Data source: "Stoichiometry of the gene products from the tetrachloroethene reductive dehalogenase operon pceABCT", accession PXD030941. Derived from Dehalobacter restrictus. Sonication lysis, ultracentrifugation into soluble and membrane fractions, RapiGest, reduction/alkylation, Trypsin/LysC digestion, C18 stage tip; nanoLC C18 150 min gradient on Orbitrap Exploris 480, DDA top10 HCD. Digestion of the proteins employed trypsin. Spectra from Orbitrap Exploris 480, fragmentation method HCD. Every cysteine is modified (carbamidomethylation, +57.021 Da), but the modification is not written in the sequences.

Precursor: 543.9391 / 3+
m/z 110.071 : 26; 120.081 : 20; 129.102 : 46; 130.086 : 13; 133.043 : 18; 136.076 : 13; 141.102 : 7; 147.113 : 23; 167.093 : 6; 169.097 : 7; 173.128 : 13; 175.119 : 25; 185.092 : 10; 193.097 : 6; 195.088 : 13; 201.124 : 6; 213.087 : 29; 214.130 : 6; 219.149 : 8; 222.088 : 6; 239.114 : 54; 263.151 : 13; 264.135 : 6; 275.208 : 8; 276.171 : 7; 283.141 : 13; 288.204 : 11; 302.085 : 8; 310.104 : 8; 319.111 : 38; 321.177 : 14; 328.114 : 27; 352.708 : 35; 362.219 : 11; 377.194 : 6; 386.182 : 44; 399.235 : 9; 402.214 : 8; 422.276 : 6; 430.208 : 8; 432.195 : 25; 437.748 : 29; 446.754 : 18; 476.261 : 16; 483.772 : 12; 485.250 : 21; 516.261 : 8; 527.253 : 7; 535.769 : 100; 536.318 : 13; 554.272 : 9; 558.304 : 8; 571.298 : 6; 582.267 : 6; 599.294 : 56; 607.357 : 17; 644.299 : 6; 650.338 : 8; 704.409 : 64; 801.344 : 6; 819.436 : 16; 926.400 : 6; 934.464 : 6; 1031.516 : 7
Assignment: THFVNPDDPANFKK
Confidence: confident, 99%
Other candidates: nothing close
Modifications: none | Theoretical neutral mass: 1628.7947 Da | Mass error: +0.5 ppm | Backbone bonds with an ion: 12 of 13 | Protein's organism: Dehalobacter restrictus
Marked peaks: 147.113 [y1], 275.208 [y2], 422.276 [y3], 536.318 [y4], 607.357 [y5], 704.409 [y6], 352.708 [y6^2+], 819.436 [y7], 934.464 [y8], 1031.516 [y9], 516.261 [y9^2+], 239.114 [b2], 386.182 [b3], 485.250 [b4], 599.294 [b5], 926.400 [b8], 129.102 [y1-H2O], 130.086 [y1-NH3], 582.267 [b5-NH3], 571.298 [a5], 141.102 [int. PA-CO], 169.097 [int. PA], 185.092 [int. PD-CO], 213.087 [int. PD], 276.171 [int. FK], 283.141 [int. PAN], 328.114 [int. PDD], 430.208 [int. PANF], 558.304 [int. PANFK], 110.071 [immonium H], 120.081 [immonium F]